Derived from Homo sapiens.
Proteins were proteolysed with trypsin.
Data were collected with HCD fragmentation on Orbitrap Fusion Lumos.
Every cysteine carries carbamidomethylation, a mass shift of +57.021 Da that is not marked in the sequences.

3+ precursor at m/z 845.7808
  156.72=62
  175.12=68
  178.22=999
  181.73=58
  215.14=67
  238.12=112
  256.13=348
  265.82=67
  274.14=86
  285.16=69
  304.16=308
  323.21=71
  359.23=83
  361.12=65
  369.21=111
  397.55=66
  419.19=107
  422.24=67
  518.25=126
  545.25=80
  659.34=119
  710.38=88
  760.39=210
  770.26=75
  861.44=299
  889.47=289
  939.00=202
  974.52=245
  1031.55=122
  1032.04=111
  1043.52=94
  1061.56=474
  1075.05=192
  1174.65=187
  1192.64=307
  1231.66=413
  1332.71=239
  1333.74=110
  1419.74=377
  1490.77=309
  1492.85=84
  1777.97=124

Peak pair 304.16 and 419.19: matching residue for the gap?
Measured gap 115.03 versus residue mass 115.03: a match to aspartate (D).

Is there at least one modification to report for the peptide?
Yes, record a diglycine remnant of ubiquitin on K20.

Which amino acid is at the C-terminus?
R, that is, arginine.

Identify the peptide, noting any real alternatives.
ATTLSNAVSSLASTGLSLTK[+114.0429]VDER - secure, 99%

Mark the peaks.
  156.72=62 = ?
  175.12=68 = y1
  178.22=999 = ?
  181.73=58 = ?
  215.14=67 = int. TL
  238.12=112 = ?
  256.13=348 = b3-H2O
  265.82=67 = ?
  274.14=86 = b3
  285.16=69 = int. NAV
  304.16=308 = y2
  323.21=71 = ?
  359.23=83 = ?
  361.12=65 = ?
  369.21=111 = b4-H2O
  397.55=66 = ?
  419.19=107 = y3
  422.24=67 = ?
  518.25=126 = y4
  545.25=80 = ?
  659.34=119 = b7
  710.38=88 = y12²⁺
  760.39=210 = y5
  770.26=75 = ?
  861.44=299 = y6
  889.47=289 = y16²⁺
  939.00=202 = y17²⁺
  974.52=245 = y7
  1031.55=122 = y19²⁺
  1032.04=111 = ?
  1043.52=94 = ?
  1061.56=474 = y8
  1075.05=192 = y20²⁺
  1174.65=187 = y9
  1192.64=307 = ?
  1231.66=413 = y10
  1332.71=239 = y11
  1333.74=110 = ?
  1419.74=377 = y12
  1490.77=309 = y13
  1492.85=84 = ?
  1777.97=124 = ?

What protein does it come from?
Phosphatidylinositol-binding clathrin assembly protein (PICALM, Q13492), residues 299 to 322.

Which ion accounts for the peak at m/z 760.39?
The ion y5 accounts for m/z 760.39: the last 5 residues (KVDER), charge 1+.